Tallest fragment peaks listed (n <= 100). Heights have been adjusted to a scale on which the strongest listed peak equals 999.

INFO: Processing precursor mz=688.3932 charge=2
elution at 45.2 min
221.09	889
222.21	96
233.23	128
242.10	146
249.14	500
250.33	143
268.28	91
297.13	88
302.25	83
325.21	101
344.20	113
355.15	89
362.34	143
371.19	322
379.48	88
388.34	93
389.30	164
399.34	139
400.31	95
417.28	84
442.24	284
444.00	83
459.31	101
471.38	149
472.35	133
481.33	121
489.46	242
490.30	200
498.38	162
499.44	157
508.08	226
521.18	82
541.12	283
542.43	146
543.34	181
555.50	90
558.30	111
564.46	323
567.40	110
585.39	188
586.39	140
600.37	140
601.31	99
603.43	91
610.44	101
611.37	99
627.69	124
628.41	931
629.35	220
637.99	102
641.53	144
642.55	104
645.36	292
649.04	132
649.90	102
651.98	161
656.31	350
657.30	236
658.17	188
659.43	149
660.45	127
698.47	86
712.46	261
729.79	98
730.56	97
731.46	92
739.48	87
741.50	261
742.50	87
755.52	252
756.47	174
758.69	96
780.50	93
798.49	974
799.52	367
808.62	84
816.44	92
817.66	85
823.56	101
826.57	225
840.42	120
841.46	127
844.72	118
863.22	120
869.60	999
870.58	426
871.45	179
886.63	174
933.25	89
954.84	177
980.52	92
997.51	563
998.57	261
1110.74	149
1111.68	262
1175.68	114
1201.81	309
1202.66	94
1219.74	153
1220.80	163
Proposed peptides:
1. TFLQAGLSVAGRR (99%)
Modifications: none
Formula: C60H102N20O17
Calculated mass: 1374.7732 Da
Matched intensity: 18%
Bonds covered: 8 of 12
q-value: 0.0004
Protein's organism: Sus scrofa
Precursor neutral mass: 1374.772 Da
Order taken from the database: T1-F2, A5-L7, G11-R12
Fragment matches: a2 221.09 | b2 249.14 | b3-H2O 344.20 | b3 362.34 | y3 388.34 | y9++ 444.00 | y4 459.31 | b5-H2O 543.34 | y5 558.30 | y11++ 564.46 | b6-H2O 600.37 | y6 645.36 | y9 886.63 | b12 1201.81 | b12 isotope 1202.66

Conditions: The sample was prepared from Sus scrofa domesticus. Experimental condition: strain: Pietrain; material: epididymal spermatozoa; health: mature fertile; fraction: gel band 18; extract: SDS extraction, SDS-PAGE in-gel tryptic digest. The protease used was trypsin. Spectra from LTQ Orbitrap Velos, fragmentation method CID. Fragment masses are of low resolution, good to about 0.5 m/z.